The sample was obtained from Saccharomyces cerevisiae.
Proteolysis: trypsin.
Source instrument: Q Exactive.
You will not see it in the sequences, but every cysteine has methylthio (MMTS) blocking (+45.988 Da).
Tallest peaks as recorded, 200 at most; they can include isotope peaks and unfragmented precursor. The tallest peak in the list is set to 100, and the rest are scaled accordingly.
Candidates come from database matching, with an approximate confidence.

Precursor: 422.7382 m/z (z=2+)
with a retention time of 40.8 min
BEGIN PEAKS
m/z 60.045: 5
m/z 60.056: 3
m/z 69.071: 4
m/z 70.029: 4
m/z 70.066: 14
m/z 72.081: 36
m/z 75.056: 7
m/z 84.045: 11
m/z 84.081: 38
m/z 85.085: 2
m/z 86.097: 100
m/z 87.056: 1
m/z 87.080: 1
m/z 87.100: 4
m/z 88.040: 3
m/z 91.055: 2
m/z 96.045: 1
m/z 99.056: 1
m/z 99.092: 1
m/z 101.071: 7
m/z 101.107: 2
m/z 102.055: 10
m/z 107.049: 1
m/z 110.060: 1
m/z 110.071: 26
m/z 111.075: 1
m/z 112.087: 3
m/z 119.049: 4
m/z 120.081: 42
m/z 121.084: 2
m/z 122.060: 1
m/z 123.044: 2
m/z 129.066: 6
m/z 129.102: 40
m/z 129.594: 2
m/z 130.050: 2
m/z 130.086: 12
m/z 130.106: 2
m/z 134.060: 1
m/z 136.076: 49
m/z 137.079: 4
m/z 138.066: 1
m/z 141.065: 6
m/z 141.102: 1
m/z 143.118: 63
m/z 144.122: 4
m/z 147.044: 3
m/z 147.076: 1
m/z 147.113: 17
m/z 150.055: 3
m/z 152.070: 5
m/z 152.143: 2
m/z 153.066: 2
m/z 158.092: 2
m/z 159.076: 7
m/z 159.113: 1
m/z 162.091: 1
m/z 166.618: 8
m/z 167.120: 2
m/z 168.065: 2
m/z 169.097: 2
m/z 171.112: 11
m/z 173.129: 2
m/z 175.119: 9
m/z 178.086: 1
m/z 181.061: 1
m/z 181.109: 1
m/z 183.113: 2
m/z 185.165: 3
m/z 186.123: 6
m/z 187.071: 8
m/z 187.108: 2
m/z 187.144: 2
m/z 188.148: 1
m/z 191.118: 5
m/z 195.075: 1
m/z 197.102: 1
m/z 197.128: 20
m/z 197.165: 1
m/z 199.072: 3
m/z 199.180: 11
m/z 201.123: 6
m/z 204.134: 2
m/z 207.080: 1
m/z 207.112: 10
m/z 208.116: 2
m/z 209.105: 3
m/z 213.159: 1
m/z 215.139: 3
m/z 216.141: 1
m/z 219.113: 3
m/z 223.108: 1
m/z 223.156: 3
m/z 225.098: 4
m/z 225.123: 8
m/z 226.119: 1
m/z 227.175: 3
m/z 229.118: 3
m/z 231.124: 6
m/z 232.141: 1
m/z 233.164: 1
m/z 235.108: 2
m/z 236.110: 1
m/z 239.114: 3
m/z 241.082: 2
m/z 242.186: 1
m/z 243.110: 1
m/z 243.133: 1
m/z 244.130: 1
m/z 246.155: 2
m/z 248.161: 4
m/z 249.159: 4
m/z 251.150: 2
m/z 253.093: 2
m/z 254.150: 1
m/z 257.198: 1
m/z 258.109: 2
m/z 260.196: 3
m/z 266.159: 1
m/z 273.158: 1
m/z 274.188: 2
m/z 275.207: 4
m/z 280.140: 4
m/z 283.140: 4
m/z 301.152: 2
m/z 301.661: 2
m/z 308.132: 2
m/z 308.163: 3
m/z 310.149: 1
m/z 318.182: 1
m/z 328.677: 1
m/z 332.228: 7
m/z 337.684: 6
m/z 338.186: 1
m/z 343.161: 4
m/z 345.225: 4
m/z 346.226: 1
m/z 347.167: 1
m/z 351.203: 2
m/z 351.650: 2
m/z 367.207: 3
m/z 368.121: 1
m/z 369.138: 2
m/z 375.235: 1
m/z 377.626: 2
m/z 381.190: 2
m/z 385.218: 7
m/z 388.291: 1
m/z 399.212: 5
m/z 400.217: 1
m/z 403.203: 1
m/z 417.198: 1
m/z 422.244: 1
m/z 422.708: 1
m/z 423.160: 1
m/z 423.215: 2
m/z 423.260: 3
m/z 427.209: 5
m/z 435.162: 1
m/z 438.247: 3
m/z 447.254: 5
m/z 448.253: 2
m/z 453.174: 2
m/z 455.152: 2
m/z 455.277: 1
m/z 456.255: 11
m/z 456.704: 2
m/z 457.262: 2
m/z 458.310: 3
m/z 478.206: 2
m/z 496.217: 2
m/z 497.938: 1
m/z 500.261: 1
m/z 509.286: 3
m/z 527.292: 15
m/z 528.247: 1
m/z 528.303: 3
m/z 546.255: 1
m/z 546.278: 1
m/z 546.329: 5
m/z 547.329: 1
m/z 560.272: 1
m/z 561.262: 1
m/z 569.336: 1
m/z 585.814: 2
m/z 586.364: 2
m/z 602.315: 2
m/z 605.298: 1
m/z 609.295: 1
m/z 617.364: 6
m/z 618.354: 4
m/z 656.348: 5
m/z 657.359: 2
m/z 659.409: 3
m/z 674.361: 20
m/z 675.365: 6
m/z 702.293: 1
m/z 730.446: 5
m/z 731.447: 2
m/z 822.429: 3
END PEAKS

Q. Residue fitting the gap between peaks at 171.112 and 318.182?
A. A gap of 147.070 fits phenylalanine (F), residue mass 147.068.

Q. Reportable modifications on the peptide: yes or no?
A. No, none to report.

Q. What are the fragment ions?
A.
mz,ion
84.081,Imm-K-NH3
85.085,Imm-K-NH3 isotope
86.097,Imm-L/I
87.100,Imm-L/I isotope
101.107,Imm-K
110.071,Imm-H
111.075,Imm-H isotope
120.081,Imm-F
121.084,Imm-F isotope
129.102,y1-H2O
130.086,y1-NH3
143.118,a2
144.122,a2 isotope
147.113,y1
171.112,b2
191.118,internal FA-CO
219.113,internal FA
239.114,internal HT
248.161,y2
280.140,internal AAH
310.149,internal AHT
318.182,b3
328.677,y6-H2O++
337.684,y6++
338.186,y6++ isotope
367.207,y3-H2O
381.190,internal AAHT
385.218,y3
427.209,internal FAAH
438.247,y4-H2O
456.255,y4
457.262,y4 isotope
509.286,y5-H2O
527.292,y5
656.348,y6-H2O
674.361,y6
675.365,y6 isotope

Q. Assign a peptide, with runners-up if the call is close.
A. GIFAAHTK
How sure: 99%

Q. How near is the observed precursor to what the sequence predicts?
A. Theory gives m/z 422.7374; the error is then +1.8 ppm.

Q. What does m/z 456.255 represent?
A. You are looking at y4 at m/z 456.255, which corresponds to the last 4 residues (AHTK), charge 1+.

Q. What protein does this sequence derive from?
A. tRNA (guanine(37)-N(1))-methyltransferase (TRM5, P38793), residues 413 to 420.

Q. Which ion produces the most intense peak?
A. mz=86.097; ion=Imm-L/I; description=the immonium ion of leucine or isoleucine